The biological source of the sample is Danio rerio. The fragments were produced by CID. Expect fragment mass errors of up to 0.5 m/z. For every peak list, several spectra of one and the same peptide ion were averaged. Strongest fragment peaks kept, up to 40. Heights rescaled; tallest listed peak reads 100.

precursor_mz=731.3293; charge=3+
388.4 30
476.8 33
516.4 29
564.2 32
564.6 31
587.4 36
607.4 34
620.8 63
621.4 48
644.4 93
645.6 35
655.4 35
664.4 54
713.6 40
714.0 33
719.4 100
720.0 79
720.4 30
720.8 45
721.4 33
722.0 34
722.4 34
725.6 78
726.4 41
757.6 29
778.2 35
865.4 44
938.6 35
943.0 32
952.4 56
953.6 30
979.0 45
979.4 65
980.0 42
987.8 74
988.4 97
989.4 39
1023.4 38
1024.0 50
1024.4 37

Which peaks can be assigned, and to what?
- y4, 388.4
- y9 2+, 476.8
- b9 2+, 564.2
- b10 2+, 620.8
- b5 or b11-H2O 2+, 655.4
- y6 or b11 2+, 664.4
- prec-H2O 3+, 725.6
- y7, 778.2
- y8, 865.4
- b16 2+, 938.6
- y9, 952.4
- y9 isotope, 953.6
- y17 2+ or b17 2+, 988.4
- b18 2+, 1023.4

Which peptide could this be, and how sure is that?
SEYKM(+15.99)EIDDLSSNM(+15.99)EAVAK
Assignment confidence: confident